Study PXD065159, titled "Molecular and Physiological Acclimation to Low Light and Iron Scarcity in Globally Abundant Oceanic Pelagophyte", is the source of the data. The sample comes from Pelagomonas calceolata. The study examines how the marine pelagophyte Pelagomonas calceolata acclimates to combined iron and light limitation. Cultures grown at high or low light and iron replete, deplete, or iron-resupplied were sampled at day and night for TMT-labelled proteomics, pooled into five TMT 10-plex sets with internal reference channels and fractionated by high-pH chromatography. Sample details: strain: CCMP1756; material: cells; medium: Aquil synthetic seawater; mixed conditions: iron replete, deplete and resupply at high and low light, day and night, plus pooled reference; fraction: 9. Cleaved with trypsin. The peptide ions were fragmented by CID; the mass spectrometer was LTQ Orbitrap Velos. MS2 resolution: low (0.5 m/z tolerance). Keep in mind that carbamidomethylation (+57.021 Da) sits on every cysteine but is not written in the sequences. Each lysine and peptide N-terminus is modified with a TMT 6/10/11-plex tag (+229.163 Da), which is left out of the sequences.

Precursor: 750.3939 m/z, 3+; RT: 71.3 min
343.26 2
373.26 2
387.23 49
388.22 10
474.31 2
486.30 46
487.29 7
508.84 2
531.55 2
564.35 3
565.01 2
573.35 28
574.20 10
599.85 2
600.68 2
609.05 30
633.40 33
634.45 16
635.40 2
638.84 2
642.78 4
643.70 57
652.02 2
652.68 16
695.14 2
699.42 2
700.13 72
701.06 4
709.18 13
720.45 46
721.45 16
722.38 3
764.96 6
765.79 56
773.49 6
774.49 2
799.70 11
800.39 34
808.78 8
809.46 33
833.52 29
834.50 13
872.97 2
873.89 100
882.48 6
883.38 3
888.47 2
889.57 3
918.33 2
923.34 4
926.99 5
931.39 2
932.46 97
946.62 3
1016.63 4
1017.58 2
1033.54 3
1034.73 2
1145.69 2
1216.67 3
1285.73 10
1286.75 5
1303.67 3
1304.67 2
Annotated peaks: 343.26 [b1] | 387.23 [y3] | 388.22 [y3 isotope] | 474.31 [b2] | 486.30 [y4] | 487.29 [y4 isotope] | 573.35 [b8++] | 609.05 [b9++] | 633.40 [y5] | 634.45 [y5 isotope] | 643.70 [b10-H2O++] | 652.68 [b10++] | 700.13 [b11-H2O++] | 709.18 [b11++] | 720.45 [y6] | 721.45 [y6 isotope] | 765.79 [b12++] | 773.49 [b5] | 774.49 [b5 isotope] | 808.78 [b13++] | 833.52 [y7] | 834.50 [y7 isotope] | 882.48 [b14++] | 932.46 [b15++] | 946.62 [y8] | 1016.63 [b7] | 1017.58 [b7 isotope] | 1033.54 [y9] | 1034.73 [y9 isotope] | 1145.69 [b8] | 1216.67 [b9] | 1285.73 [b10-H2O] | 1286.75 [b10-H2O isotope] | 1303.67 [b10] | 1304.67 [b10 isotope]
Call: IMGLEDQEASLISFVPDR
Confidence: very high
Alternative assignments: none
Intensity explained: 74%
Cleavages seen: 12 of 17
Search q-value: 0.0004
Taxon: Pelagomonas calceolata
Precursor neutral mass: 2248.160 Da